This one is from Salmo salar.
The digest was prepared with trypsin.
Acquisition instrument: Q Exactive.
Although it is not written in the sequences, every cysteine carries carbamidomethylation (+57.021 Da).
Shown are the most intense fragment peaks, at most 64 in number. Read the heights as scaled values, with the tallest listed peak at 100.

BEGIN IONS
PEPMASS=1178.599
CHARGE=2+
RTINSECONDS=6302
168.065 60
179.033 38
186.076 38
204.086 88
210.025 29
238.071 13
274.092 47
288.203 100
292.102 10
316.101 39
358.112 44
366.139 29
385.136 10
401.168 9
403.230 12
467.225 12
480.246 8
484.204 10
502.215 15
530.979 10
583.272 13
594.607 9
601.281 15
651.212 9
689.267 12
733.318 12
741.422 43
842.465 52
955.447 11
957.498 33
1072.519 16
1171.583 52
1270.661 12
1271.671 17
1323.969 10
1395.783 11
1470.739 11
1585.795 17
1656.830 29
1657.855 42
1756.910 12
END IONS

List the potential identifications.
VEGDTVVADSLVVDDTPAAVDIR - very strong, 99%

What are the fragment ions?
y2 288.203 | y3 403.230 | y7 741.422 | y8 842.465 | y9 957.498 | y10 1072.519 | y11 1171.583 | y12 1270.661 | y15 1585.795 | y16 1656.830 | b4 401.168 | b5 502.215 | b6 601.281 | b5-H2O 484.204 | b6-H2O 583.272 | b10-H2O 955.447 | y12+i 1271.671

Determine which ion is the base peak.
m/z 288.203 is y2: the last 2 residues (IR), charge 1+.

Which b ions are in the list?
b4, b5 and b6.